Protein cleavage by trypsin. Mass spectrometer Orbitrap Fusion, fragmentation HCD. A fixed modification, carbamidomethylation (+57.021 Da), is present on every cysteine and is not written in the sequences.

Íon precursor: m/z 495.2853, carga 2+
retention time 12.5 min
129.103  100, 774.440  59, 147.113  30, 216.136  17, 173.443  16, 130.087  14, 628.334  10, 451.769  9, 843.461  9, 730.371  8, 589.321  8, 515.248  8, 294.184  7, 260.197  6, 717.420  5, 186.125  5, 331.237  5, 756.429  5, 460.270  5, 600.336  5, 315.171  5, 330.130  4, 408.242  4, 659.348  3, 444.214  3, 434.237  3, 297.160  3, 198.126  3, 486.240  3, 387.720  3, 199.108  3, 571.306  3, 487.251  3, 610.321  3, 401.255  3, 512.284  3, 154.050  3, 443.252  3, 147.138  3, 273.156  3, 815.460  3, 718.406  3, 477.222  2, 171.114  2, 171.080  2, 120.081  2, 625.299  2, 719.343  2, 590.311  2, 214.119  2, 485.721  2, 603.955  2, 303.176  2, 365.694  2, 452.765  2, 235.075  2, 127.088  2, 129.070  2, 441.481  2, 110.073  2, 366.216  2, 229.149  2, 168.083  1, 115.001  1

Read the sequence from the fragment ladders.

The precursor ion at m/z 495.2853 carries charge 2+, so its neutral mass is 988.556 Da.

In the y series, reading runs from the C-terminus and begins at water plus a proton (19.018):
y1 147.113: +128.095 = K
y2 260.197: +113.084 = L/I
y3 331.237: +71.040 = A
y4 460.270: +129.033 = E
y5 589.321: +129.051 = E
y6 717.420: +128.099 = K
y7 774.440: +57.020 = G
What is left from the last y ion to MH+: 215.12 = a gap (could be K + S, in either order)

b ladder from the N-terminus, baseline proton = 1.007:
b2 216.136: +215.129 = a gap (could be K + S, in either order)
b3 273.156: +57.020 = G
b4 401.255: +128.099 = K
b6 659.348: +258.093 = maybe E + E
b7 730.371: +71.023 = A
b8 843.461: +113.090 = L/I
What is left from the last b ion to MH+ less water: 128.09 = K

Reading, N- to C-terminus: [gap 215.129]GKEEALK (unresolved stretches are given as masses). L = Leu or Ile.

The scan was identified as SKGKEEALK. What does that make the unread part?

- SK: calculated 215.127, observed 215.129
The peptide's calculated mass is 988.555 Da.

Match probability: 0.99
Fragment assignments: 129.103 y1-18, 130.087 y1-17, 147.113 y1, 186.125 int KG, 198.126 b2-18, 199.108 b2-17, 216.136 b2, 260.197 y2, 273.156 b3, 330.130 int EEA, 331.237 y3, 365.694 b7(2+), 387.720 y7(2+), 401.255 b4, 443.252 y4-17, 444.214 int GKEE, 451.769 y8(2+), 460.270 y4, 512.284 b5-18, 571.306 y5-18, 589.321 y5, 659.348 b6, 717.420 y6, 730.371 b7, 756.429 y7-18, 774.440 y7, 815.460 a8, 843.461 b8